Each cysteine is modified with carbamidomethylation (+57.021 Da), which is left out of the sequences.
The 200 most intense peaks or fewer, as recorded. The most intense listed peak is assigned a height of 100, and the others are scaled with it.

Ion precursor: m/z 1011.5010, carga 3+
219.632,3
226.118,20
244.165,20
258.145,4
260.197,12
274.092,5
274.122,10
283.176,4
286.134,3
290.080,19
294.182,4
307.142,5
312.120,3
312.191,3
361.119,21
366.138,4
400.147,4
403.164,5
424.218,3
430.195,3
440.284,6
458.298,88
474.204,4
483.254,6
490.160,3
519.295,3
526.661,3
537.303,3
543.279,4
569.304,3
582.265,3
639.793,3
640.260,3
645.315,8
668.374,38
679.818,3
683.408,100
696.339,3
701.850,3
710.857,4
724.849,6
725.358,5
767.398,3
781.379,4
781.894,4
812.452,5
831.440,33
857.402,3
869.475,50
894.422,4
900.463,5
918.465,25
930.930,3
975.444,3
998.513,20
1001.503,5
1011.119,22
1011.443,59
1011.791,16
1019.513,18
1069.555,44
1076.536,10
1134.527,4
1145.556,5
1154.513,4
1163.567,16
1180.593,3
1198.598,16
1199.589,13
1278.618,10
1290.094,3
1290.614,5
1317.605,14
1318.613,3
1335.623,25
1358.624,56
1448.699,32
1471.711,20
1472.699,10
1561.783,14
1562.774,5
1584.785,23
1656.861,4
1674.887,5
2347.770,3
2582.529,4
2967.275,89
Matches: unassigned
Neutral mass: 3031.481 Da

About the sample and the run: The origin of the sample is Homo sapiens. Conditions of this sample: material: cerebrospinal fluid. For digestion, trypsin was used. Acquisition instrument: Q Exactive. Fragment peaks have been charge-reduced to 1+ wherever their charge could be determined.